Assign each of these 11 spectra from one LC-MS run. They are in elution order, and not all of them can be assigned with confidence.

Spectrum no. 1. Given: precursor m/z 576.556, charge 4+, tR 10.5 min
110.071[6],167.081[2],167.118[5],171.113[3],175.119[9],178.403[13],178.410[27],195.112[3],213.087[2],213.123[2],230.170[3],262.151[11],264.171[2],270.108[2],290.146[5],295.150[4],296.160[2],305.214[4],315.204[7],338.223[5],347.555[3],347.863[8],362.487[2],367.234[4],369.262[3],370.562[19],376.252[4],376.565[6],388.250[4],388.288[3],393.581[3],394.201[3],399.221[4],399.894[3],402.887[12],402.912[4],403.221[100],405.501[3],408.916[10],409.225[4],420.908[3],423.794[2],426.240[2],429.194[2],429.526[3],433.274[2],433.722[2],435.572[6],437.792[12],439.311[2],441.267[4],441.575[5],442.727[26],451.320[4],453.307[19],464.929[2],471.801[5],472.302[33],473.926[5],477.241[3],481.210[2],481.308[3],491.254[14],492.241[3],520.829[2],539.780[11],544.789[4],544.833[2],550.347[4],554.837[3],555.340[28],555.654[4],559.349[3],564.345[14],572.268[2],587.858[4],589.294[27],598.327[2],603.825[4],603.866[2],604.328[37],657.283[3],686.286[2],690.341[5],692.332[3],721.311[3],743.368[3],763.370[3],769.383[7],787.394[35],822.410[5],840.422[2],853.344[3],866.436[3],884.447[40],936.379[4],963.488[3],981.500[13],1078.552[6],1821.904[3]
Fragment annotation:
ion	m/z
y1	175.119
y2	262.151
y4	492.241
y5	589.294
y5++	295.150
y6	690.341
y7	787.394
y7++	394.201
y8	884.447
y8++	442.727
y9	981.500
y9++	491.254
y10	1078.552
y10++	539.780
b1++	369.262
b2++	437.792
b3+++	347.863
b5+++	409.225
b6+++	441.575
b7+++	473.926
y5-NH3	572.268
y7-H2O	769.383
y8-H2O	866.436
y8-H2O++	433.722
y9-H2O	963.488
b3-H3PO4++	472.302
b4-H3PO4++	520.829
b5-H3PO4++	564.345
b5-H2O++	604.328
int(PP-CO)	167.118
int(PP)	195.112
int(PPT)	296.160
imm H	110.071
cleaved tag	305.214
Likeliest peptide: [TMTpro]-K[TMTpro]HS[Phospho]PSPPPPTPTESR
Reliability: probable
Other contenders: [TMTpro]-K[TMTpro]HSPS[Phospho]PPPPTPTESR (unlikely)

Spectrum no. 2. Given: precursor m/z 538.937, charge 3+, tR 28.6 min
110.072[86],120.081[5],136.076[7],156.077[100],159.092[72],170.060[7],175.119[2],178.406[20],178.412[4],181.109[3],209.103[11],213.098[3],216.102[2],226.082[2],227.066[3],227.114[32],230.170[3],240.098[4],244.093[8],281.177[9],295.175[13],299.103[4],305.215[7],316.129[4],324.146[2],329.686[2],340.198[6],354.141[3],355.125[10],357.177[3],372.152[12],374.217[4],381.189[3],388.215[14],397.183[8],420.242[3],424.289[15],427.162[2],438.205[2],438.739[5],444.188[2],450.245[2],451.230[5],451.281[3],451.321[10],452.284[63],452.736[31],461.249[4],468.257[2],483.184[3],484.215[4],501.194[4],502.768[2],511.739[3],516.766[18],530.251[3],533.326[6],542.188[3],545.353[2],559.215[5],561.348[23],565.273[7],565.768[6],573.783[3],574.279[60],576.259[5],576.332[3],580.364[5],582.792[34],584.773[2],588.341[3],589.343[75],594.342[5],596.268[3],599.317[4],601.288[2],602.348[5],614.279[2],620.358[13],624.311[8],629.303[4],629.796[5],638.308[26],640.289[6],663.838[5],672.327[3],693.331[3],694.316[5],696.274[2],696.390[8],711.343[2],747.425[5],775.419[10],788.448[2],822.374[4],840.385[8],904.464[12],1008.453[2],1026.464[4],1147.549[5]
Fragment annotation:
ion	m/z
y1	156.077
y2	227.114
y3	340.198
y4	468.257
y6	711.343
y7	840.385
y8	1026.464
b1	452.284
b2	589.343
b2++	295.175
b3	775.419
b3++	388.215
b4	904.464
b4++	452.736
b5++	516.766
b6	1147.549
b6++	574.279
b7++	638.308
y2-H2O	209.103
y4-H2O	450.245
y4-NH3	451.230
y5-H2O	565.273
y6-H2O	693.331
y6-NH3	694.316
y7-H2O	822.374
y8-H2O	1008.453
b6-NH3++	565.768
b7-H2O++	629.303
b7-NH3++	629.796
a1	424.289
a2	561.348
a3	747.425
int(QD)	244.093
int(WE)	316.129
int(HW)	324.146
int(DQI)	357.177
int(QDQ)	372.152
int(WEQ)	444.188
int(EQDQ)	501.194
int(WEQD)	559.215
imm H	110.072
imm F	120.081
imm W	159.092
cleaved tag	305.215
Likeliest peptide: [TMTpro]-FHWEQDQIAH
Reliability: confident

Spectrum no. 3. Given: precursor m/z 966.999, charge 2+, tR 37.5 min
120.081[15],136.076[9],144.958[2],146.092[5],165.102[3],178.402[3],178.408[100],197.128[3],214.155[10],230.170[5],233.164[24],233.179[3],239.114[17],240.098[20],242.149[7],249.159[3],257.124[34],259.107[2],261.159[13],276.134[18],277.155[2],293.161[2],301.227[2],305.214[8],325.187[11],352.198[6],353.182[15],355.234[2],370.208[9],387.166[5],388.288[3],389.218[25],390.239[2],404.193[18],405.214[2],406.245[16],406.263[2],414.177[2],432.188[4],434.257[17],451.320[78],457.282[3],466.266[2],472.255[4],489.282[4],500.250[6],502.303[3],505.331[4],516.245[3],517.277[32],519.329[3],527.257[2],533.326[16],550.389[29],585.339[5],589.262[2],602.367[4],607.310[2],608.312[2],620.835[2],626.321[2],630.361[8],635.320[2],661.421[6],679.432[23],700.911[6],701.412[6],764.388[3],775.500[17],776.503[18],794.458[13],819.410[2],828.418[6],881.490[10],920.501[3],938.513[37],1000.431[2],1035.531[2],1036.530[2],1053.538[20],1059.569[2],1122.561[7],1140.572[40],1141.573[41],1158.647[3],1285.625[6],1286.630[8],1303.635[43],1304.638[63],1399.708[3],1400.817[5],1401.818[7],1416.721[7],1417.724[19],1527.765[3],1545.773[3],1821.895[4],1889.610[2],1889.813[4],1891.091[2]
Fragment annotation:
ion	m/z
y1	451.320
y2	550.389
y3	679.432
y4	794.458
y5	881.490
y6	938.513
y7	1053.538
y8	1140.572
y9	1303.635
y10	1416.721
b2	261.159
b3	389.218
b4	517.277
b5	630.361
y3-H2O	661.421
y6-H2O	920.501
y7-H2O	1035.531
y8-H2O	1122.561
y9-H2O	1285.625
b4-NH3	500.250
a2	233.164
a4	489.282
a5	602.367
int(QI-CO)	214.155
int(QI)	242.149
int(IY-CO)	249.159
int(QQ)	257.124
int(FQ)	276.134
int(IY)	277.155
int(QQI)	370.208
int(FQQ)	404.193
int(QIY)	405.214
imm F	120.081
imm Y	136.076
cleaved tag	305.214
y7-H2O isotope	1036.530
y8 isotope	1141.573
y9-H2O isotope	1286.630
y9 isotope	1304.638
Likeliest peptide: LFQQIYSDGSDEVK[TMTpro]
Reliability: confident

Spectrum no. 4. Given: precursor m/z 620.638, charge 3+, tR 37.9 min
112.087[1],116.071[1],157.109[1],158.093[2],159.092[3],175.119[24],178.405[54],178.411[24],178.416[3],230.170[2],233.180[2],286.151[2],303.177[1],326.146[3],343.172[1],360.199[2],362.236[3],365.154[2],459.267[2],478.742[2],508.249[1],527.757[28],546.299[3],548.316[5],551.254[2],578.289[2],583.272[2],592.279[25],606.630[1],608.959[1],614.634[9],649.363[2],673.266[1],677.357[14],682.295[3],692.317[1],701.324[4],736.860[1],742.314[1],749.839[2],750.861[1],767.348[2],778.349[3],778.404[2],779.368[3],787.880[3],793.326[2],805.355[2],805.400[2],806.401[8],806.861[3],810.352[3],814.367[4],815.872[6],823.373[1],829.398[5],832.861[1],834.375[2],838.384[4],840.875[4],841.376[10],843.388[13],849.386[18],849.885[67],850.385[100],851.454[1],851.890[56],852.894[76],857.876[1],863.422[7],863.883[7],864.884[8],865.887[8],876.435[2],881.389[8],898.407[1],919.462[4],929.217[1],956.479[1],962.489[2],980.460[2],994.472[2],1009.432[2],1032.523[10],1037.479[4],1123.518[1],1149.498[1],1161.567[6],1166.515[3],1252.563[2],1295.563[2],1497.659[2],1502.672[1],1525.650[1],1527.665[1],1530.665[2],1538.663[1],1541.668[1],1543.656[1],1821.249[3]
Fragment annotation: nothing assigned
Likeliest peptide: unknown

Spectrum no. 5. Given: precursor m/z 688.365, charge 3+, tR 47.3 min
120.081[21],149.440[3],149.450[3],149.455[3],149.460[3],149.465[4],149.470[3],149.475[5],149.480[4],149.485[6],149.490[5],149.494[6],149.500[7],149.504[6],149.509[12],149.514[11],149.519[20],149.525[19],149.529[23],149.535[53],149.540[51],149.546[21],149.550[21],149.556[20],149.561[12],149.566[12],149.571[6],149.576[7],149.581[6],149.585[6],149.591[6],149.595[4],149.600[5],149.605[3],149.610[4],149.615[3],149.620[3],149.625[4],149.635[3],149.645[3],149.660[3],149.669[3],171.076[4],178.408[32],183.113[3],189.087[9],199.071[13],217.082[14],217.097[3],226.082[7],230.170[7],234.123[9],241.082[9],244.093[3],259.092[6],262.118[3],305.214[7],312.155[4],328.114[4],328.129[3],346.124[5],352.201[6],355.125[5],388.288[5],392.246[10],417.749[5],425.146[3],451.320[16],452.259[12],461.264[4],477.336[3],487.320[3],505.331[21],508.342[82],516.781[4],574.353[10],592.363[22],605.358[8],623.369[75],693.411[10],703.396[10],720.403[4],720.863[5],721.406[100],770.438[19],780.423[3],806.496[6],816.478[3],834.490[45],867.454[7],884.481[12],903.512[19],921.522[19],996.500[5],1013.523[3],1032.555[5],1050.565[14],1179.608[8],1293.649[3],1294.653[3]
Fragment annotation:
ion	m/z
y1	451.320
y2	508.342
y3	623.369
y4	770.438
y5	884.481
y6	1013.523
b1	392.246
b2	505.331
b3	592.363
b4	721.406
b5	834.490
b6	921.522
b7	1050.565
b8	1179.608
b9	1293.649
y3-H2O	605.358
y5-NH3	867.454
y6-NH3	996.500
b2-H2O	487.320
b3-H2O	574.353
b4-H2O	703.396
b5-H2O	816.478
b6-H2O	903.512
b7-H2O	1032.555
a2	477.336
a4	693.411
a5	806.496
int(SE-CO)	189.087
int(SE-H2O)	199.071
int(SE)	217.082
int(EN-H2O)	226.082
int(NF-CO)	234.123
int(EE-H2O)	241.082
int(EN)	244.093
int(EE)	259.092
int(NF)	262.118
int(SEE-H2O)	328.114
int(SEE)	346.124
imm F	120.081
cleaved tag	305.214
b9 isotope	1294.653
Likeliest peptide: [TMTpro]-SLSELSEENFDGK[TMTpro]
Reliability: confident

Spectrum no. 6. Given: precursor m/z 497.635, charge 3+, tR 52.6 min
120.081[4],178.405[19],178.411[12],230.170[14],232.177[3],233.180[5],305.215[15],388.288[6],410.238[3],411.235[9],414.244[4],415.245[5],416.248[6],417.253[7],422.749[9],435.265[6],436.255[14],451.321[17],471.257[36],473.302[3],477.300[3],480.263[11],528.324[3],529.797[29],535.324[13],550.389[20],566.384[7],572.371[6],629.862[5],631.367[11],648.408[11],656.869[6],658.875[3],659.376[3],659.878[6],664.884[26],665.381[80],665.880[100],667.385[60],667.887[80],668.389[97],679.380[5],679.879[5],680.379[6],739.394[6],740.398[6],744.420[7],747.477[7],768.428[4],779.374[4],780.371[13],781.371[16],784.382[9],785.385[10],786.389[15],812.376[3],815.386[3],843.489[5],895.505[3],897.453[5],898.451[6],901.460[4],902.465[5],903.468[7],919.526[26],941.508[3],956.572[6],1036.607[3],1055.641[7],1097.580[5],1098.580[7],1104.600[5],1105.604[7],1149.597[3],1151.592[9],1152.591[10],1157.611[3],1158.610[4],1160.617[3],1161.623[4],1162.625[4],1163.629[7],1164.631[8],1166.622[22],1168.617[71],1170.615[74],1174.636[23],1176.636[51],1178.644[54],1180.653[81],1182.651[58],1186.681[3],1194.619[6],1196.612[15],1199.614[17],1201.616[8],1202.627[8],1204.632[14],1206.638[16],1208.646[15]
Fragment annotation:
ion	m/z
y1	451.321
y2	550.389
y4	744.420
y5	843.489
y6	956.572
y7	1055.641
y7++	528.324
b1	436.255
b2	535.324
b3	648.408
b4	747.477
b6	941.508
cleaved tag	305.215
Likeliest peptide: [TMTpro]-MVLVGDVK[TMTpro] and a sodium ion in place of a proton (+21.982 Da), position not fixed by the fragments
Reliability: possible

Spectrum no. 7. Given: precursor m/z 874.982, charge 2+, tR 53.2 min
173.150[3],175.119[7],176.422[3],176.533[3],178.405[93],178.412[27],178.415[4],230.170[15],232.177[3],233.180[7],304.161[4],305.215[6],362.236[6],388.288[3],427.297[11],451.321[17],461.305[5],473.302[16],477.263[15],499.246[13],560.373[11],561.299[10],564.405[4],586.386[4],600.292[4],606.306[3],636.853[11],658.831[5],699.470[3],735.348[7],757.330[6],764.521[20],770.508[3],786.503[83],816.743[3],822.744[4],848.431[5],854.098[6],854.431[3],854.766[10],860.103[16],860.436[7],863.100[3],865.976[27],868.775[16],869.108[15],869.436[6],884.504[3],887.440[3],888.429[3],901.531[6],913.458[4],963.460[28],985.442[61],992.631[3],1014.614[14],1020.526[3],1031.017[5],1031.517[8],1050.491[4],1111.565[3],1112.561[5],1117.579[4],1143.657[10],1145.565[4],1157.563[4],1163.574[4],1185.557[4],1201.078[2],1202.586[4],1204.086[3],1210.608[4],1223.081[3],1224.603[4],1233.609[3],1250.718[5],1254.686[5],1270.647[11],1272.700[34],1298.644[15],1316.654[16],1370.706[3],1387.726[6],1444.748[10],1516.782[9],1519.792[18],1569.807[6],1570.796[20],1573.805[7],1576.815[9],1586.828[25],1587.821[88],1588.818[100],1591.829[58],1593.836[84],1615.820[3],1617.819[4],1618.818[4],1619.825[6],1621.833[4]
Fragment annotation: nothing assigned
Likeliest peptide: none found

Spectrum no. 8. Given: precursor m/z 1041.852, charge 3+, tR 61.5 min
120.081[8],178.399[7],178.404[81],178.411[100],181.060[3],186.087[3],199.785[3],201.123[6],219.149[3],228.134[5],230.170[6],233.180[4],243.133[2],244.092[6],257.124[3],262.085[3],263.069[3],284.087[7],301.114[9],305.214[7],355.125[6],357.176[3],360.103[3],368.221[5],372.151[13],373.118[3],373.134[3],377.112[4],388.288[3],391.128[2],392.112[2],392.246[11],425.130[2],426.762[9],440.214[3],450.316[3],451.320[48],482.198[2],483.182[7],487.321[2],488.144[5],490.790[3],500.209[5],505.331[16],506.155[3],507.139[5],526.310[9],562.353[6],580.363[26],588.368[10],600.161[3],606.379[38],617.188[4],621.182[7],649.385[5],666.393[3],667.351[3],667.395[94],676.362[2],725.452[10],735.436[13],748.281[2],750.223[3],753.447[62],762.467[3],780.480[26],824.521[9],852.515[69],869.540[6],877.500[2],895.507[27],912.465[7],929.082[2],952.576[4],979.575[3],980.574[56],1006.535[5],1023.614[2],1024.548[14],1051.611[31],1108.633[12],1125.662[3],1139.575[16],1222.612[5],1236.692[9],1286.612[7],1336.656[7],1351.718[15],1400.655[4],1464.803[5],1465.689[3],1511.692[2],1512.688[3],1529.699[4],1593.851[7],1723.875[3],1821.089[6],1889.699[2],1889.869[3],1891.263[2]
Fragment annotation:
ion	m/z
y1	451.320
y2	580.363
y3	667.395
y4	780.480
y5	895.507
y6	1024.548
y7	1139.575
y8	1286.612
y9	1400.655
y10	1529.699
b1	392.246
b2	505.331
b3	606.379
b4	753.447
b5	852.515
b6	980.574
b7	1051.611
b8	1108.633
b9	1236.692
b10	1351.718
b11	1464.803
b12	1593.851
y2-H2O	562.353
y3-H2O	649.385
y4-H2O	762.467
y5-H2O	877.500
y6-H2O	1006.535
y8-CH4SO	1222.612
y9-CH4SO	1336.656
y10-CH4SO	1465.689
y10-H2O	1511.692
b2-H2O	487.321
b3-H2O	588.368
b4-H2O	735.436
a4	725.452
a5	824.521
a6	952.576
a7	1023.614
int(GQ)	186.087
int(IS)	201.123
int(VQ)	228.134
int(LE)	243.133
int(QD)	244.092
int(QAG)	257.124
int(NM[Oxidation])	262.085
int(M[Oxidation]D)	263.069
int(GQD)	301.114
int(EEN-H2O)	355.125
int(QDL)	357.176
int(DED)	360.103
int(AGQD)	372.151
int(ENM[Oxidation]-H2O)	373.118
int(EEN)	373.134
int(NM[Oxidation]D)	377.112
int(ENM[Oxidation])	391.128
int(M[Oxidation]DE)	392.112
int(ENM[Oxidation]D)	506.155
int(M[Oxidation]DED)	507.139
imm F	120.081
cleaved tag	305.214
y10-H2O isotope	1512.688
Likeliest peptide: [TMTpro]-SLTFVQAGQDLEENM[Oxidation]DEDISEK[TMTpro] picked at isotope +1
Reliability: confident

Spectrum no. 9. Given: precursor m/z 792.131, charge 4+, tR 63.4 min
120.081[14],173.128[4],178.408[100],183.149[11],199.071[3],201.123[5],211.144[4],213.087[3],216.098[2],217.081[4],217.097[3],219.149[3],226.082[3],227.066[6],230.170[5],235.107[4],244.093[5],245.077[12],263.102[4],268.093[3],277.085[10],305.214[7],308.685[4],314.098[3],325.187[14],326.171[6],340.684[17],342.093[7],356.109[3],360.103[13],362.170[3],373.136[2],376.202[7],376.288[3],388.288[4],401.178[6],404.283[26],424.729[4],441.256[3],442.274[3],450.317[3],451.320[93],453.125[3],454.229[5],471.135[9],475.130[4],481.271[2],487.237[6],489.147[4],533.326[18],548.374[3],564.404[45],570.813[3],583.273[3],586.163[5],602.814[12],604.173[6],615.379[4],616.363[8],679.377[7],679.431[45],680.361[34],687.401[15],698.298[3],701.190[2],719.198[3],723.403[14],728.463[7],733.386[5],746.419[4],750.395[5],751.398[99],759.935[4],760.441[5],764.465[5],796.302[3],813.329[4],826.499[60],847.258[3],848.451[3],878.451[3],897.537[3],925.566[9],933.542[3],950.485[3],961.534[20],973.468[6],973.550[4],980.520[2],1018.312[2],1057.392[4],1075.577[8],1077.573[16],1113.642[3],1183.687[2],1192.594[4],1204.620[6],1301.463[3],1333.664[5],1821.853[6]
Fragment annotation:
ion	m/z
y1	451.320
y2	564.404
y3	679.431
y4	826.499
y5	925.566
y7	1113.642
b1	404.283
b2	533.326
b3	680.361
b4	751.398
b5	848.451
b6	961.534
b7	1075.577
b8	1204.620
b9	1333.664
b3-CH4SO	616.363
b4-CH4SO	687.401
b4-H2O	733.386
b6-CH4SO	897.537
a1	376.288
a4	723.403
a6	933.542
int(TV-CO)	173.128
int(PL-CO)	183.149
int(TV)	201.123
int(PL)	211.144
int(NE-CO)	216.098
int(ED-CO)	217.081
int(NE-H2O)	226.082
int(ED-H2O)	227.066
int(FD-CO)	235.107
int(NE)	244.093
int(ED)	245.077
int(FD)	263.102
int(EM[Oxidation])	277.085
int(PLN)	325.187
int(EDD-H2O)	342.093
int(EDD)	360.103
int(VFD)	362.170
int(NEE)	373.136
int(PLNE)	454.229
int(DDED)	475.130
int(EEDD)	489.147
int(PLNEE)	583.273
int(PLNEED)	698.298
imm F	120.081
cleaved tag	305.214
Likeliest peptide: [TMTpro]-VEM[Oxidation]APLNEEDDEDEDSTVFDIK[TMTpro] picked at isotope +1
Reliability: confident

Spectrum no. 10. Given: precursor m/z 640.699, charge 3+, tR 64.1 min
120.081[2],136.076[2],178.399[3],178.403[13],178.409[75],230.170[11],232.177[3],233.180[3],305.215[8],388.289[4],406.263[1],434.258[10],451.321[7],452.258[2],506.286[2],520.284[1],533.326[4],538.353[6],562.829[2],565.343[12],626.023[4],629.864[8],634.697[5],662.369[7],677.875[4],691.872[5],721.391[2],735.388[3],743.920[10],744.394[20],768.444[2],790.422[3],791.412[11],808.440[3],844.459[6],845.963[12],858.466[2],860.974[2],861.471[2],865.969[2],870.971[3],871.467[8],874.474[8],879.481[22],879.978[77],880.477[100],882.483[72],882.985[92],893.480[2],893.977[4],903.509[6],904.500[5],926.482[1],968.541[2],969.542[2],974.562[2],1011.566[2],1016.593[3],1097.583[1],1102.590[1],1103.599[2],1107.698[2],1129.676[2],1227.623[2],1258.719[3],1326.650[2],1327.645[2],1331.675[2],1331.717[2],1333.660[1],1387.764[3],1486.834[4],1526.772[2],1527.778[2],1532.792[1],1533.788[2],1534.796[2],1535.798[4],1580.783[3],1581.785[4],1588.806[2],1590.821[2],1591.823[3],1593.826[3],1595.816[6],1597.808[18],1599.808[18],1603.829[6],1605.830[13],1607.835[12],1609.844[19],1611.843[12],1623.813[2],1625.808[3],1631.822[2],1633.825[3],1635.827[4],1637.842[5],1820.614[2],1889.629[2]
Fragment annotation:
ion	m/z
y1	451.321
y2	538.353
y4	790.422
y5	903.509
y5++	452.258
y6	1016.593
y7	1129.676
y7++	565.343
y8	1258.719
y8++	629.864
y9	1387.764
y10	1486.834
y10++	743.920
b1	434.258
b2	533.326
b3	662.369
b4	791.412
b5	904.500
a1	406.263
parent-H2O+++	634.697
cleaved tag	305.215
Likeliest peptide: [TMTpro]-EVEELILTESK[TMTpro] with a sodium ion in place of a proton (+21.982 Da) (unlocalised)
Reliability: possible

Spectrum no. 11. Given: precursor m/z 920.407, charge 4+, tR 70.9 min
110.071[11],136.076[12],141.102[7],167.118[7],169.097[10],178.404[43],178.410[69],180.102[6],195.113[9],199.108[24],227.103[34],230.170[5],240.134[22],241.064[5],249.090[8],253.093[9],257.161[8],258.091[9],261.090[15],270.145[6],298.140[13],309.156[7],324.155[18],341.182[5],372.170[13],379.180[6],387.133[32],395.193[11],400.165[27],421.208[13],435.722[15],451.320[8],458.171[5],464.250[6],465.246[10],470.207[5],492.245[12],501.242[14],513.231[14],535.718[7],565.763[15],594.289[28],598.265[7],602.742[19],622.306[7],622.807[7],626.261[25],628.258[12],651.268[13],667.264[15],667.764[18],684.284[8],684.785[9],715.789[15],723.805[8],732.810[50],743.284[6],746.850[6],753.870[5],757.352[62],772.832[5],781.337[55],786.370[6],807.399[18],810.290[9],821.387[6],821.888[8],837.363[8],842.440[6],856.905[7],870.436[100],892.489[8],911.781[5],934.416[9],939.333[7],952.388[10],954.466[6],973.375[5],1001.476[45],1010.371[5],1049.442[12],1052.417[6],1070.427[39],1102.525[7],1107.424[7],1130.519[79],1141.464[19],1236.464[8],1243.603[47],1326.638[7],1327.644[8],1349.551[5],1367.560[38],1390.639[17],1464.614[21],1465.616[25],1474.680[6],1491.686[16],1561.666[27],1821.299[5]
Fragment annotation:
ion	m/z
y4	513.231
y5	628.258
y6	743.284
y8	973.375
y9	1070.427
y9++	535.718
y10	1141.464
y12	1367.560
y12++	684.284
y13	1464.614
y13++	732.810
y14	1561.666
y14++	781.337
b1	465.246
b2	594.289
b3	757.352
b4	870.436
b5	1001.476
b6	1130.519
b7	1243.603
b8	1390.639
b9	1491.686
y9-H2O	1052.417
y12-H2O	1349.551
y13-H2O++	723.805
b8-CH4SO	1326.638
a4	842.440
a6	1102.525
int(PA-CO)	141.102
int(PP-CO)	167.118
int(PA)	169.097
int(PP)	195.113
int(TP)	199.108
int(PE)	227.103
int(PAA)	240.134
int(M[Oxidation]T)	249.090
int(DH)	253.093
int(C[Carbamidomethyl]P)	258.091
int(ME)	261.090
int(TPA)	270.145
int(PEA)	298.140
int(PEP)	324.155
int(TPAA)	341.182
int(C[Carbamidomethyl]PE)	387.133
int(PPEA)	395.193
int(PAAC[Carbamidomethyl])	400.165
int(PEPP)	421.208
int(AC[Carbamidomethyl]PE)	458.171
int(PPPEA)	492.245
int(PAAC[Carbamidomethyl]PE)	626.261
imm H	110.071
imm Y	136.076
y12++ isotope	684.785
b8-CH4SO isotope	1327.644
y13 isotope	1465.616
Likeliest peptide: [TMTpro]-C[Carbamidomethyl]EYLMELM[Oxidation]TPAAC[Carbamidomethyl]PEPPPEAPTEDDHDEL picked at isotope +1
Reliability: confident

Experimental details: Organism: Homo sapiens. Digestion: trypsin. Spectra were recorded on Orbitrap Fusion Lumos using HCD fragmentation.